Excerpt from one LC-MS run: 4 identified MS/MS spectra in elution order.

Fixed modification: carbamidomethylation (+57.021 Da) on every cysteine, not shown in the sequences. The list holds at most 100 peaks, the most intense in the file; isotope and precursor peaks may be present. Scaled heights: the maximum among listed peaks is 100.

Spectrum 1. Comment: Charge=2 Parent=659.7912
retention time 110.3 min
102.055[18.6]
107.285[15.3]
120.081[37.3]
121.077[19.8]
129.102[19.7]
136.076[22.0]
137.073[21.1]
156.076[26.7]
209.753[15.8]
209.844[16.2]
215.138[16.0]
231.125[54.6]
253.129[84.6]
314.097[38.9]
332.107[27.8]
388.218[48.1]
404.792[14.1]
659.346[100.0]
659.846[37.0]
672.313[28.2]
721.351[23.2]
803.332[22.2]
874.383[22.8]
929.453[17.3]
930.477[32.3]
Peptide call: DSEIAMGAYQPH
Confidence in the match: fairly confident
Intensity explained: 35% | Cleavages seen: 5 of 11 | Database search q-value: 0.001 | Observed mass: 1317.568 Da | Peptide ends: one end was not made by the enzyme
Marked peaks: y1 (156.08) | y2 (253.13) | y6 (672.31) | y8 (874.38) | b3 (332.11) | b3-H2O (314.10) | E immonium (102.06) | Y immonium (136.08)

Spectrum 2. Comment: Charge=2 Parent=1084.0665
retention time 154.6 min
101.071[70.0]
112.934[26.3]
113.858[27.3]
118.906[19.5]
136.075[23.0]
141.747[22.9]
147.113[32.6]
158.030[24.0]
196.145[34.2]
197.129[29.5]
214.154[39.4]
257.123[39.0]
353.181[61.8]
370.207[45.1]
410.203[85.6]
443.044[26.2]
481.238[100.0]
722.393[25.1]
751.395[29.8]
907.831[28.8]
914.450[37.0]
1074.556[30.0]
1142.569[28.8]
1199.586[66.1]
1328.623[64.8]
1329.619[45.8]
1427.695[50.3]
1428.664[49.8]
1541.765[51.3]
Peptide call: QLQGAQLVEGDIYNYEVVK isolated at M+1
Confidence in the match: fairly confident
Intensity explained: 70% | Cleavages seen: 8 of 18 | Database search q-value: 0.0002 | Observed mass: 2166.118 Da (M+1 peak)
Marked peaks: y1 (147.11) | y6 (751.40) | y7 (914.45) | y9 (1142.57) | y10 (1199.59) | y11 (1328.62) | y12 (1427.70) | b3 (370.21) | b3-NH3 (353.18) | b4-NH3 (410.20) | b5-NH3 (481.24) | a1 (101.07) | a2 (214.15) | p-H2O 2+ (1074.56) | int(QGA) (257.12) | Y immonium (136.08) | y11 13C (1329.62)

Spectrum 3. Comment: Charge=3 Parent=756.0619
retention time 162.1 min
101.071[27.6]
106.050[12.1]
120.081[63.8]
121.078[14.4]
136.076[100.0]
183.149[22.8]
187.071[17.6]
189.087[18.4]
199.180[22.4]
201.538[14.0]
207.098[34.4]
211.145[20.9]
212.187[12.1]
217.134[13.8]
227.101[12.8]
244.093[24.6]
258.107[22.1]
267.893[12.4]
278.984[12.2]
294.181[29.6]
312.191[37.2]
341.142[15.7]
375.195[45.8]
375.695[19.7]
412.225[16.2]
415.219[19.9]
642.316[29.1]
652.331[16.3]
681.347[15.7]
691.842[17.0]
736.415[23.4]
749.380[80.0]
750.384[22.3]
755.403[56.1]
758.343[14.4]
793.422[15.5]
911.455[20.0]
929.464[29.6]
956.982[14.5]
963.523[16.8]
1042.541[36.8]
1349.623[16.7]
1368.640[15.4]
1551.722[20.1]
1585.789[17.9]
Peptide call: RVEEQLSSLQETLAPITYTS isolated at M+1
Confidence in the match: fairly confident
Intensity explained: 43% | Cleavages seen: 6 of 19 | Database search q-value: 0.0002 | Observed mass: 2265.164 Da (M+1 peak)
Marked peaks: y1 (106.05) | y2 (207.10) | y6 (681.35) | b5 (642.32) | b8 (929.46) | b9 (1042.54) | y2-H2O (189.09) | b2-NH3 2+ (120.08) | b8-H2O (911.46) | b12-H2O 2+ (691.84) | int(PIT-H2O) (294.18) | int(PIT) (312.19) | int(ETLA) (415.22) | Q immonium (101.07) | Y immonium (136.08)

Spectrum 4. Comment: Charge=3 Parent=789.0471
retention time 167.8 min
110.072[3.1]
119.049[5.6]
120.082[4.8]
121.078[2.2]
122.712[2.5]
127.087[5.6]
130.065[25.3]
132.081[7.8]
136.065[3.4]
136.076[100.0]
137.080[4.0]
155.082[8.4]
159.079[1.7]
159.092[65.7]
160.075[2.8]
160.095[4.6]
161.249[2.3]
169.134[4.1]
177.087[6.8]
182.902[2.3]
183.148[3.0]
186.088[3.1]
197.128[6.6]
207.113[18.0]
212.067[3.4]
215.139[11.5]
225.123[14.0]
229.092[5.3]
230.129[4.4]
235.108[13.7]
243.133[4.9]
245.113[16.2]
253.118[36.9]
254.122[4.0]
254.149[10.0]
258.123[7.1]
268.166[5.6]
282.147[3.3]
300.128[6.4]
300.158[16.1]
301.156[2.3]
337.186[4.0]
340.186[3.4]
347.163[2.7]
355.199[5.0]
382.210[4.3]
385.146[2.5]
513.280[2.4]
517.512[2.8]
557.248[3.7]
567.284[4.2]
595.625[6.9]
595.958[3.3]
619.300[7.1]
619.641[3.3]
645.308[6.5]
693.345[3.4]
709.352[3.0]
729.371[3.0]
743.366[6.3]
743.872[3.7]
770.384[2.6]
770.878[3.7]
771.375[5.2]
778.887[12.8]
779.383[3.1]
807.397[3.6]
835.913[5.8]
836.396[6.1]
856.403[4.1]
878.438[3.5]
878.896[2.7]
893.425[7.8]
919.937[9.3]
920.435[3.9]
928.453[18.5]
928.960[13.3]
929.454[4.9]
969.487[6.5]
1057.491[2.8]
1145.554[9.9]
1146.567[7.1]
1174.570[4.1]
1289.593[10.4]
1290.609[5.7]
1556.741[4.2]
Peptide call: GPLENLNDHLADPVANNAWAYA
Confidence in the match: fairly confident
Intensity explained: 64% | Cleavages seen: 9 of 21 | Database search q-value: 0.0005 | Observed mass: 2364.119 Da | Peptide ends: one end was not made by the enzyme
Marked peaks: y2 (253.12) | b2 (155.08) | b3 (268.17) | b11 (1174.57) | b12 (1289.59) | b12 2+ (645.31) | b14 2+ (743.37) | b15 (1556.74) | b15 2+ (778.89) | b16 2+ (835.91) | b18 2+ (928.45) | y2-H2O (235.11) | y21-H2O 2+ (1145.55) | b15-NH3 2+ (770.38) | b18-NH3 2+ (919.94) | a2 (127.09) | int(PV-CO) (169.13) | int(AN) (186.09) | int(PV) (197.13) | int(LE-CO) (215.14) | int(LE-H2O) (225.12) | int(NN) (229.09) | int(AW-CO) (230.13) | int(LE) (243.13) | int(AW) (258.12) | int(ANN) (300.13) | int(PLE) (340.19) | int(PVAN) (382.21) | int(PVANNA) (567.28) | H immonium (110.07) | Y immonium (136.08) | W immonium (159.09) | Y immonium 13C (137.08) | W immonium 13C (160.10) | y2 13C (254.12) | b14 2+ 13C (743.87) | b15 2+ 13C (779.38) | b18-NH3 2+ 13C (920.44) | b18 2+ 13C (928.96) | b18 2+ 13C2 (929.45)

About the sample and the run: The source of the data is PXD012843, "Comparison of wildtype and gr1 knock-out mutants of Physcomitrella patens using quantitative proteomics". Sampled organism(s): Physcomitrium patens. The study asks how loss of the plastid/mitochondrial glutathione reductase GR1 affects the moss proteome and redox balance. Wild-type background (redox sensor line) and gr1 knockout protonema were metabolically labelled with 15N and mixed, under low light or after 1 h of high light, with one label swap per light condition. Proteins were subjected to digestion with trypsin. Acquired on Q Exactive with HCD.